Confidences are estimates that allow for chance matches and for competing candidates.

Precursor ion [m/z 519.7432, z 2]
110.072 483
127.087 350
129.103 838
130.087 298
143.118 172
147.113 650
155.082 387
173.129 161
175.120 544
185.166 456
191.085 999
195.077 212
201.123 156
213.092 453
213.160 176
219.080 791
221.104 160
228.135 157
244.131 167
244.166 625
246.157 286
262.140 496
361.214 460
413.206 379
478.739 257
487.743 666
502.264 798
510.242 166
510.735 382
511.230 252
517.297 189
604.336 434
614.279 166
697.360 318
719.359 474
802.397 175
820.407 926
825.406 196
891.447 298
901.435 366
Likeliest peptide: M[+15.9949]ATDSGVVDK
Match confidence: 99%
Next best: -
Modifications: oxidation on M1
Elemental formula: C41H71N11O18S
Monoisotopic mass: 1037.4699 Da
Mass error: +1.8 ppm
Matched intensity: 57%
Cleavages seen: 8 of 9
Protein: Low molecular weight phosphotyrosine protein phosphatase (acp1, F1QH99)
Neutral mass: 1037.472 Da
Order not fixed by the main ion series: G6-V7
Identified fragments:
147.113,y1
262.140,y2
361.214,y3
517.297,y5
604.336,y6
719.359,y7
820.407,y8
891.447,y9
219.080,b2
129.103,y1-H2O
130.087,y1-NH3
244.131,y2-H2O
802.397,y8-H2O
155.082,b2-CH4SO
614.279,b7-CH4SO
191.085,a2
487.743,p-CH4SO^2
510.735,p-H2O^2
511.230,p-NH3^2

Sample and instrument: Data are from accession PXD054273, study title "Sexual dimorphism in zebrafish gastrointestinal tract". Sample organism: Danio rerio. GI tract homogenized in 1% SDS with sonication; proteins run ~2 cm into 12% SDS-PAGE, in-gel reduction, alkylation and trypsin digestion; peptides extracted with formic acid/acetonitrile; label-free LC-MS/MS on Q Exactive HF. The sample: material: gastrointestinal tract. The proteins underwent trypsin digestion. Mass spectrometer: Q Exactive HF. Fragmentation method: HCD.